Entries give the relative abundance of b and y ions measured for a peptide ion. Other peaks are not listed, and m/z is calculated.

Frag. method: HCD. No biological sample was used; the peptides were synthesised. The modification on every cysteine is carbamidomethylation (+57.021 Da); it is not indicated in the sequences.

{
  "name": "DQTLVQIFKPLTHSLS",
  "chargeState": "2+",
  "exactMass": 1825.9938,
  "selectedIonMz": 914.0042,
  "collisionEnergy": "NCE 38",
  "peaks": {"110.071": [44.6, "immonium H"], "244.093": [100.0, "b2"], "345.140": [80.1, "b3"], "443.225": [18.7, "y4"], "458.225": [20.2, "b4"], "544.273": [15.2, "y5"], "557.293": [15.8, "b5"], "685.352": [4.7, "b6"], "754.409": [45.9, "y7"], "798.436": [5.6, "b7"], "882.504": [15.9, "y8"], "1029.573": [17.9, "y9"], "1142.657": [6.6, "y10"], "1270.715": [5.7, "y11"], "1369.784": [5.9, "y12"]}
}

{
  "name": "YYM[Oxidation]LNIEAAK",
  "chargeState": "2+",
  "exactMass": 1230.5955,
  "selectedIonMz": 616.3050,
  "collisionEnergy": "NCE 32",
  "peaks": {"147.113": [18.3, "y1"], "218.150": [16.6, "y2"], "289.187": [32.8, "y3"], "327.134": [27.8, "b2"], "418.230": [30.6, "y4"], "453.242": [9.1, "y8++"], "474.169": [29.2, "b3"], "531.314": [20.1, "y5"], "534.773": [15.5, "y9++"], "587.253": [2.1, "b4"], "645.357": [58.3, "y6"], "701.296": [3.2, "b5"], "758.441": [100.0, "y7"], "905.476": [92.2, "y8"], "1068.539": [17.8, "y9"]}
}

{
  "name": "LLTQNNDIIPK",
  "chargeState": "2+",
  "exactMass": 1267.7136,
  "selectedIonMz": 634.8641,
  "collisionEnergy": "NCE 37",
  "peaks": {"147.113": [17.6, "y1"], "227.175": [100.0, "b2"], "244.166": [44.0, "y2"], "357.250": [2.6, "y3"], "912.479": [15.0, "b8"], "1025.563": [16.7, "b9"]}
}